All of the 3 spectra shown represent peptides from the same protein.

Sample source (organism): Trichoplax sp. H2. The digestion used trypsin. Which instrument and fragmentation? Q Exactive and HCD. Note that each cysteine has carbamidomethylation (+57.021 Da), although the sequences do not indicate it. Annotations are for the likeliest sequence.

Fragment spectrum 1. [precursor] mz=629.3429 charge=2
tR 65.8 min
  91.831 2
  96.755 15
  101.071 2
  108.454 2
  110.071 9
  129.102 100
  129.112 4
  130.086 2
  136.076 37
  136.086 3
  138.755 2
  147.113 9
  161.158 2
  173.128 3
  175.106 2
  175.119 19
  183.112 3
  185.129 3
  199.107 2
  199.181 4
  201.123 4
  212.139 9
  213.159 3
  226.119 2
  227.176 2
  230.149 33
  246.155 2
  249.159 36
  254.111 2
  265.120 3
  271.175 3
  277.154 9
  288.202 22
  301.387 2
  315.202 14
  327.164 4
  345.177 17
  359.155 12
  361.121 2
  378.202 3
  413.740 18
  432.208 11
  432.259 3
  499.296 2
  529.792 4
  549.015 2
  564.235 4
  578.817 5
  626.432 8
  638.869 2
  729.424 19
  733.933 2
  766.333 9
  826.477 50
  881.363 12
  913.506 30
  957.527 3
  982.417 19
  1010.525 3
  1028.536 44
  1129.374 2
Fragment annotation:
m/z 175.119: y1 +R
m/z 246.155: y2 +A
m/z 432.259: y4 +SV
m/z 729.424: y7 +PSI
m/z 826.477: y8 +P
m/z 413.740: y8^2+
m/z 913.506: y9 +S
m/z 1028.536: y10 +D
m/z 578.817: y11^2+ +K
m/z 230.149: b2 +TK
m/z 345.177: b3 +D
m/z 432.208: b4 +S
m/z 1010.525: y10-18
m/z 212.139: b2-18
m/z 327.164: b3-18
m/z 173.128: internal SI-28
m/z 183.112: internal SI-18
m/z 201.123: internal SI
m/z 129.112: Imm-R
First choice: TKDSPPSISVAR
Reliability: 0.99

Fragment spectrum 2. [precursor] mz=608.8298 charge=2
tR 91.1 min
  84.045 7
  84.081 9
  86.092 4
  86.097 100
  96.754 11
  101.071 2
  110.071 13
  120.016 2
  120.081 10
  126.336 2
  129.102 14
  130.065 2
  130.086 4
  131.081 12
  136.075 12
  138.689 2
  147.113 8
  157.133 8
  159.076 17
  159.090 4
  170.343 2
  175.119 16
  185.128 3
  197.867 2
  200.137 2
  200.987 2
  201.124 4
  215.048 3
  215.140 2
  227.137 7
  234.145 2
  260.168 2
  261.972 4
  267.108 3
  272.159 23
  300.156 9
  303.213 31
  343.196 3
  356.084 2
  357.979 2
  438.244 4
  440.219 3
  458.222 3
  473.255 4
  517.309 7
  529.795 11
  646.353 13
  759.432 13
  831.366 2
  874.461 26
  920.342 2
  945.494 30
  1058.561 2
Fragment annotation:
m/z 175.119: y1 +R
m/z 303.213: y2 +K
m/z 517.309: y4 +VD
m/z 646.353: y5 +E
m/z 759.432: y6 +I
m/z 874.461: y7 +D
m/z 945.494: y8 +A
m/z 473.255: y8^2+
m/z 529.795: y9^2+ +I
m/z 159.076: b2 +SA
m/z 272.159: b3 +I
m/z 343.196: b4 +A
m/z 458.222: b5 +D
m/z 440.219: b5-18
m/z 131.081: a2
m/z 157.133: internal AI-28
m/z 185.128: internal AI
m/z 300.156: internal IAD
m/z 84.045: Imm-E-18
m/z 84.081: Imm-K-17
m/z 86.097: Imm-L/I
First choice: SAIADIEVDKR
Reliability: 0.99

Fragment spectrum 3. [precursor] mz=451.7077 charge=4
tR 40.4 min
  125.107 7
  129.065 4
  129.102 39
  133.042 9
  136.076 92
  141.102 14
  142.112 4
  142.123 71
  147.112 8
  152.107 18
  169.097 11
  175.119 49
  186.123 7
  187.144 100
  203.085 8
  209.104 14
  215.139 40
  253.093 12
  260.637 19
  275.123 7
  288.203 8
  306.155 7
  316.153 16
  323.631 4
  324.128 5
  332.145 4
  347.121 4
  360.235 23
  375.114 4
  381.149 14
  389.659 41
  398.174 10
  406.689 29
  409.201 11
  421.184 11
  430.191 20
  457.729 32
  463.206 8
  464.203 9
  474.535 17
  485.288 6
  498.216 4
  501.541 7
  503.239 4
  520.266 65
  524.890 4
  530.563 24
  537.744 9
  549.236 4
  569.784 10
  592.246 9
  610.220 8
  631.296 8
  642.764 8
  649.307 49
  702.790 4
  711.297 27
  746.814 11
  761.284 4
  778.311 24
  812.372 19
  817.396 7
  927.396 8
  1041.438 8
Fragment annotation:
m/z 175.119: y1 +R
m/z 360.235: y3 +GK
m/z 520.266: y4 +C
m/z 260.637: y4^2+
m/z 649.307: y5 +E
m/z 812.372: y6 +Y
m/z 406.689: y6^2+
m/z 927.396: y7 +D
m/z 464.203: y7^2+
m/z 1041.438: y8 +N
m/z 642.764: y10^2+ +DQ
m/z 711.297: y11^2+ +H
m/z 474.535: y11^3+
m/z 746.814: y12^2+ +A
m/z 498.216: y12^3+
m/z 530.563: y13^3+ +P
m/z 215.139: b2 +IT
m/z 503.239: y4-17
m/z 631.296: y5-18
m/z 316.153: y5-18^2+
m/z 398.174: y6-17^2+
m/z 702.790: y11-17^2+
m/z 187.144: a2
m/z 141.102: internal PA-28
m/z 169.097: internal PA
m/z 186.123: internal GK
m/z 209.104: internal AH
m/z 253.093: internal HD
m/z 306.155: internal PAH
m/z 324.128: internal AHD
m/z 381.149: internal HDQ
m/z 421.184: internal PAHD
m/z 133.042: Imm-C(cam)
m/z 136.076: Imm-Y
First choice: ITPAHDQNDYECGKR
Reliability: 0.99

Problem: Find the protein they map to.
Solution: valine--tRNA ligase (TRIADDRAFT_21001, B3RP34, Trichoplax adhaerens).

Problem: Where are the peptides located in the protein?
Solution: SAIADIEVDKR (284-294), ITPAHDQNDYECGKR (391-405), TKDSPPSISVAR (876-887).

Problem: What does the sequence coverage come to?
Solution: They cover 38 of 1055 residues (4%).